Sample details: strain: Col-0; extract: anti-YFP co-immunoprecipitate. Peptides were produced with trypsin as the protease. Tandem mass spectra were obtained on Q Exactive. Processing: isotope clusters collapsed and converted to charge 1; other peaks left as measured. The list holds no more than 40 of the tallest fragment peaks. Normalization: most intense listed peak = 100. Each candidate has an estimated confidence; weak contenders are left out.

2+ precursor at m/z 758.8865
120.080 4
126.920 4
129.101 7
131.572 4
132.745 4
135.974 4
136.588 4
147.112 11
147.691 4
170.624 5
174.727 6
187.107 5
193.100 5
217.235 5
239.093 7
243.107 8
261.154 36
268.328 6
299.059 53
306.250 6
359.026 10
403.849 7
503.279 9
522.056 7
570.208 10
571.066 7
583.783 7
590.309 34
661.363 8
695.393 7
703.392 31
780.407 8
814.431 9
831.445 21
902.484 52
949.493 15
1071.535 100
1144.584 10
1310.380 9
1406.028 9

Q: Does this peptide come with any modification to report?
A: No, nothing to report.

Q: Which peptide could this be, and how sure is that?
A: VSGENQAQLSEINK
How sure: 0.99

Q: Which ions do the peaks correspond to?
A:
| m/z | ion |
|---|---|
| 129.101 | y1-H2O |
| 147.112 | y1 |
| 187.107 | b2 |
| 261.154 | y2 |
| 503.279 | y4 |
| 590.309 | y5 |
| 703.392 | y6 |
| 831.445 | y7 |
| 902.484 | y8 |
| 1144.584 | y10 |